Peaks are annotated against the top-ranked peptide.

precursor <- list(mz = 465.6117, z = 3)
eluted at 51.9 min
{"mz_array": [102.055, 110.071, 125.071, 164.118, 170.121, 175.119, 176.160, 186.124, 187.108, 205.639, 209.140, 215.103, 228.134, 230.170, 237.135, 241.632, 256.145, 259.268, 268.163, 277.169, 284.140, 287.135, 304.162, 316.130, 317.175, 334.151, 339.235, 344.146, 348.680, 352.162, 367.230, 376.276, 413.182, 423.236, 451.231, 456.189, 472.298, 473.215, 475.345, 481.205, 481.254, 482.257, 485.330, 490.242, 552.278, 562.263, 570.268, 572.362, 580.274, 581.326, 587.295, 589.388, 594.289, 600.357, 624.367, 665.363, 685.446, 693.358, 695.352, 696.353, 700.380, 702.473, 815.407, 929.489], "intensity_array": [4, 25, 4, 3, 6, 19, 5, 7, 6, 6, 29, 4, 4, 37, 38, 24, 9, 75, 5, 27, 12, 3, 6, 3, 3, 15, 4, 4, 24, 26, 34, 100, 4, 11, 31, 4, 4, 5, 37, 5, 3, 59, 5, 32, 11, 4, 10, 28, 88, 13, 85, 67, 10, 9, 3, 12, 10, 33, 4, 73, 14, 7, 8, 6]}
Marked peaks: 102.06 [imm. E] | 110.07 [imm. H] | 187.11 [internal VD-CO] | 209.14 [a2] | 215.10 [internal VD] | 228.13 [internal IN] | 230.17 [tag ion] | 237.14 [b2] | 334.15 [b3-H2O] | 344.15 [internal DVE] | 352.16 [b3] | 376.28 [y1] | 423.24 [a4] | 451.23 [b4] | 475.35 [y2] | 552.28 [a5] | 562.26 [b5-H2O] | 572.36 [y3-NH3] | 580.27 [b5] | 589.39 [y3] | 665.36 [a6] | 685.45 [y4-NH3] | 693.36 [b6] | 702.47 [y4]
First choice: HVDVEIINVK(+229.16)
How sure: 0.50
Competing matches: HVDVEILNVK(+229.16) - 0.50
The sequence fits with Ile and with Leu.

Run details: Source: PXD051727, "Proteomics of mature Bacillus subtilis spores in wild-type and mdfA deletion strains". Sample source (organism): Bacillus subtilis PY79. Digest: trypsin. Which instrument? Orbitrap Fusion.